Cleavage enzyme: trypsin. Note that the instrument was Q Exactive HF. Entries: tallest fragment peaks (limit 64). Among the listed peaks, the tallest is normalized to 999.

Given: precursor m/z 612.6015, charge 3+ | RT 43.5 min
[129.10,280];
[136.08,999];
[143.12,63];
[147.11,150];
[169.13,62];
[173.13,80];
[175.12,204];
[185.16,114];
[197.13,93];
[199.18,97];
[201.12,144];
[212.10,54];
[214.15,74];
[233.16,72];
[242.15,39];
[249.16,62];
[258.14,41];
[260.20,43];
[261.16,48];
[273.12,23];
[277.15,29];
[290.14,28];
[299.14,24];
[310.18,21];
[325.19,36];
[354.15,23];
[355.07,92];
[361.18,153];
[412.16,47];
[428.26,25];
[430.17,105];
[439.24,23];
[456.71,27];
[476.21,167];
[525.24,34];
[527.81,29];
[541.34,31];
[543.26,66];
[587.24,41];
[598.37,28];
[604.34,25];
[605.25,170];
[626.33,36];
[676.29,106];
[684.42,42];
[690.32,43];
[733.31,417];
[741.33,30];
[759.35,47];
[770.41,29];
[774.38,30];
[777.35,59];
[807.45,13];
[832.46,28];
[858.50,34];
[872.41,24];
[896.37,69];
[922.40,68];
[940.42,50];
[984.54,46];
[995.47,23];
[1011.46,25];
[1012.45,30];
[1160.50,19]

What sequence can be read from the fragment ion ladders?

The neutral mass of the precursor (m/z 612.6015, 3+) is 1834.783 Da.

y series, read from the C-terminus, beginning at water plus a proton (19.018):
y1 175.12: +156.10 = R
y2 290.14: +115.02 = D
y3 361.18: +71.04 = A
y4 476.21: +115.03 = D
y5 605.25: +129.04 = E
y6 676.29: +71.04 = A
y7 733.31: +57.02 = G
y8 896.37: +163.06 = Y
Final y -> MH+: 939.42 = residues not identified by this step

The b-ion series, read from the N-terminus, with a start of 1.007 (one proton):
b(n) 430.17: +429.16 = residues not identified by this step
b(n) 543.26: +113.09 = L/I
b(n) 690.32: +147.06 = F
b(n) 777.35: +87.03 = S
b(n) 940.42: +163.07 = Y
b(n) 1160.50: +220.08 = possibly G + Y

Together the steps give {429.16}LFSYYGAEDADR, with each open stretch written as its mass. L stands for leucine or isoleucine, which have the same mass.

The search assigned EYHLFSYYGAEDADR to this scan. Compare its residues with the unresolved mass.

429.16 Da is EYH, whose residues add up to 429.165.
Total: 1834.780 Da calculated, 1834.783 Da from the precursor.

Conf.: 99%
Annotated peaks: imm(Y) = 136.08; y7 = 733.31; y1 = 175.12; y5 = 605.25; y4 = 476.21; y3 = 361.18; y6 = 676.29; b3 = 430.17; LF-CO internal = 233.16; y8 = 896.37; b7-H2O = 922.40; b4 = 543.26; b6 = 777.35; b7 = 940.42; LF internal = 261.16; b3-H2O = 412.16; b6-H2O = 759.35; b5 = 690.32; y5-H2O = 587.24; b4-H2O = 525.24; y2 = 290.14; y2-NH3 = 273.12; b9 = 1160.50